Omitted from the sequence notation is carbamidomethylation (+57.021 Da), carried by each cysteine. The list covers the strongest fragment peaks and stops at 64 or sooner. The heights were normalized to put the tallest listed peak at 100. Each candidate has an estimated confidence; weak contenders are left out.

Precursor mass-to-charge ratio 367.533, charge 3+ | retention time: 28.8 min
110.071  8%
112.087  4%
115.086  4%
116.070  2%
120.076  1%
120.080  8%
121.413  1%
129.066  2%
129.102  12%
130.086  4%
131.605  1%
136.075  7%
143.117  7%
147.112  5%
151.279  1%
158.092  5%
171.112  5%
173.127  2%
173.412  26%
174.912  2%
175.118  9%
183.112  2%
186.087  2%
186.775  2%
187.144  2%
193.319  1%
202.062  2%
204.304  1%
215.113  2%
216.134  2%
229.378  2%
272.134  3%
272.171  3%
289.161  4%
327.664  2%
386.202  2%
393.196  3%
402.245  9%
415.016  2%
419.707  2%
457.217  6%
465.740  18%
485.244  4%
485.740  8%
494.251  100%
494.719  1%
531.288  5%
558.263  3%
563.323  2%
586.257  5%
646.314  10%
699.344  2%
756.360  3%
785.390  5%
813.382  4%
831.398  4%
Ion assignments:
m/z 175.118: y_1
m/z 289.161: y_3
m/z 402.245: y_4
m/z 531.288: y_5
m/z 646.314: y_6
m/z 465.740: y_9++
m/z 494.251: y_10++
m/z 171.112: b_2
m/z 699.344: b_7
m/z 158.092: y_1-NH3
m/z 215.113: y_2-NH3
m/z 272.134: y_3-NH3
m/z 785.390: y_7-NH3
m/z 393.196: y_7-NH3++
m/z 485.244: y_10-H2O++
m/z 485.740: y_10-NH3++
m/z 143.117: a_2
m/z 129.066: int(GA)
m/z 186.087: int(GGA)
m/z 112.087: Imm-R-NH3
Candidate peptides:
1) LGGARDELGGR - very strong
Formula: C44H77N17O16
Monoisotopic mass: 1099.5734 Da
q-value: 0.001
Source protein: Cleavage and polyadenylation specificity factor subunit 1 (CPSF1, Q10570)
Organism: Homo sapiens
Neutral mass: 1099.577 Da

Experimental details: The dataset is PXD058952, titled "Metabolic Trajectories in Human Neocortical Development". Sample: Homo sapiens. Protein digestion was performed with trypsin. MS2 spectra: HCD, acquired on Orbitrap Fusion.